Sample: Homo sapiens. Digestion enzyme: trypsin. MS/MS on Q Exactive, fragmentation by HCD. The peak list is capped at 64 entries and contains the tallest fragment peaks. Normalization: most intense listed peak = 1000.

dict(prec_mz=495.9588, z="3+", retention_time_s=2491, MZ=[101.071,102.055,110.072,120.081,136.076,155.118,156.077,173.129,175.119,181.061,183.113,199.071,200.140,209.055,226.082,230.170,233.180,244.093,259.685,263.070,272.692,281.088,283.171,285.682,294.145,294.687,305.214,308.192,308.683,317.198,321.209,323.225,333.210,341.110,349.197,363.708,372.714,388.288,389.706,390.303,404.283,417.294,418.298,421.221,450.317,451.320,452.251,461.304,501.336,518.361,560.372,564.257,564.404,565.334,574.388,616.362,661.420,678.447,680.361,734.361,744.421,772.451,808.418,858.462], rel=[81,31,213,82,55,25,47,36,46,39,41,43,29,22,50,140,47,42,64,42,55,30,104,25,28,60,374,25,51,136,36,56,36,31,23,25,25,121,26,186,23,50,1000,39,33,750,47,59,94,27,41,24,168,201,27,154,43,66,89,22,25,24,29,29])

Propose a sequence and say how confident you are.
* (+304.21)-LM(+15.99)DQNLK(+304.21) (very strong, 99%)

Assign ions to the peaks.
451.320 (y1), 564.404 (y2), 678.447 (y3), 418.298 (b1), 565.334 (b2), 680.361 (b3), 808.418 (b4), 661.420 (y3-NH3), 501.336 (b2-CH4SO), 616.362 (b3-CH4SO), 744.421 (b4-CH4SO), 858.462 (b5-CH4SO), 390.303 (a1), 244.093 (internal-DQ), 263.070 (internal-M(+15.99)D), 101.071 (imm Q), 305.214 (intact tag)

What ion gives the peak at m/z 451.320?
The annotation at m/z 451.320 is y1, which stands for the last residue (K), charge 1+.

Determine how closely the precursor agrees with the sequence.
Referenced to the computed m/z of 495.9579, the error is +1.9 ppm.

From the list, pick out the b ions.
b1, b2, b3 and b4.

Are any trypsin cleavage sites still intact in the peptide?
No site was missed.